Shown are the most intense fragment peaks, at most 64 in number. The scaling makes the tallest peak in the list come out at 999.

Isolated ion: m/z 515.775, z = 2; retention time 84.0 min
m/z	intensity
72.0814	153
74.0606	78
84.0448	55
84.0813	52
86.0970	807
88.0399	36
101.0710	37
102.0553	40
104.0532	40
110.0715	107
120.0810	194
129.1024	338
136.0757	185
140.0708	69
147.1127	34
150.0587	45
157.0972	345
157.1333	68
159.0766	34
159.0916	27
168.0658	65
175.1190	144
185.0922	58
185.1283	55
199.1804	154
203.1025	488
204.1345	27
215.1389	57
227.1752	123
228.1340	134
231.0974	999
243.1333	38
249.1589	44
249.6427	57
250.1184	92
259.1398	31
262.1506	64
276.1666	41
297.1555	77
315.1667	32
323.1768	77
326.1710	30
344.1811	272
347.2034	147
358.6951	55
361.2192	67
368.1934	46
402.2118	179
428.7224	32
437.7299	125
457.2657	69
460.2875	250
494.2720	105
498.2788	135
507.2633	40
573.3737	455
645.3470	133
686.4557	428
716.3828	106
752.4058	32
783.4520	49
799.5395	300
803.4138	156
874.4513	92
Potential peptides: {"(carb)-LASAFHVSR": "80%"}
Ions assigned: 72.0814 V immonium, 86.0970 L/I immonium, 110.0715 H immonium, 120.0810 F immonium, 129.1024 a_1, 157.0972 b_1, 159.0766 internal AS, 175.1190 y_1, 228.1340 b_2, 249.6427 y_4++, 262.1506 y_2, 297.1555 b_3-H2O, 315.1667 b_3, 323.1768 y_5++, 358.6951 y_6++, 361.2192 y_3, 368.1934 b_4-H2O, 402.2118 y_7++, 428.7224 b_8++, 437.7299 y_8++, 498.2788 y_4, 507.2633 precursor-NH3++, 645.3470 y_5, 716.3828 y_6, 803.4138 y_7, 874.4513 y_8

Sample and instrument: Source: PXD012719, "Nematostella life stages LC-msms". Sample origin: Nematostella vectensis. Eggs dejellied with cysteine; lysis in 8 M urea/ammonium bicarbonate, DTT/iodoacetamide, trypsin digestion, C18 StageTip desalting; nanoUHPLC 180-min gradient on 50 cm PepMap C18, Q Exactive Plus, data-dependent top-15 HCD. Protein cleavage by trypsin. Peptide fragmentation: HCD.